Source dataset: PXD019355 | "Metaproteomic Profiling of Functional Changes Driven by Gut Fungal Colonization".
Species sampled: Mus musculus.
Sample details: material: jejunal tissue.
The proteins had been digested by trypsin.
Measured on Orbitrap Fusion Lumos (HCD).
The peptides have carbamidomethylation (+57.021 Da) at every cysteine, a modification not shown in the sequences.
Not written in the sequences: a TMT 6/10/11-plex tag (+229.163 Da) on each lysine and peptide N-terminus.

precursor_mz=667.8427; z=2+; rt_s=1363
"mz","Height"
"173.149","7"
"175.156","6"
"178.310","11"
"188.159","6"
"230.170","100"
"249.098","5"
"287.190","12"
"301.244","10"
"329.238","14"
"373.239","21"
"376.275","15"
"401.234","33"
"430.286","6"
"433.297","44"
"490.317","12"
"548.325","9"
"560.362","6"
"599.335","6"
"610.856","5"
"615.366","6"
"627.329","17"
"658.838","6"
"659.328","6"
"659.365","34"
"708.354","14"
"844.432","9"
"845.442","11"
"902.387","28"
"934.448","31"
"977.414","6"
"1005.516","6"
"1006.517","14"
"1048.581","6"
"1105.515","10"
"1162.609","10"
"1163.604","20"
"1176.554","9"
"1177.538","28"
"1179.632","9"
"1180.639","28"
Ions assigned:
mz,ion
376.28,y1
433.30,y2
548.33,y3
708.35,y4
934.45,y6
287.19,b1
401.23,b2
627.33,b4
902.39,b6
373.24,a2
599.34,a4
658.84,parent-H2O 2+
659.33,parent-NH3 2+
230.17,whole tag
Putative IDs:
- GNPECDGK - 0.99
Precursor error: +0.5 ppm
Explained intensity: 54%
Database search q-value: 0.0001
Taxon: Mus musculus